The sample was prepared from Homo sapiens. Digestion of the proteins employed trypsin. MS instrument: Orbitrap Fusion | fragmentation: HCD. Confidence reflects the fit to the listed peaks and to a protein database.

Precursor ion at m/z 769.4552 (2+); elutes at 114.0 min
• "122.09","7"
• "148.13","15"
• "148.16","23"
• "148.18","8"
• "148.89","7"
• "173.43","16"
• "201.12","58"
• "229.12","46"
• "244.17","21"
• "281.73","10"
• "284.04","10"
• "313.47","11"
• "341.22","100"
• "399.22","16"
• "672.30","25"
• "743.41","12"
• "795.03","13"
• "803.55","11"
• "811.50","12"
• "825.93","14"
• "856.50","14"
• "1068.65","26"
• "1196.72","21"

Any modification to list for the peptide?
None.

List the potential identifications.
DLLGASGLMLLLPPK
Conf.: near certain

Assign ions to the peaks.
a2 at 201.12, b2 at 229.12, y2 at 244.17, y3 at 341.22, b4 at 399.22, y7 at 811.50, y10 at 1068.65

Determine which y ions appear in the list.
y2, y3, y7 and y10.

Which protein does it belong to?
Germinal-center associated nuclear protein (MCM3AP, O60318), residues 1449 to 1463.

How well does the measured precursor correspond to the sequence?
The m/z calculates to 769.4547, so the error is +0.6 ppm.

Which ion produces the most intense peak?
The ion observed at m/z 341.22 is y3. It represents the last 3 residues (PPK), charge 1+.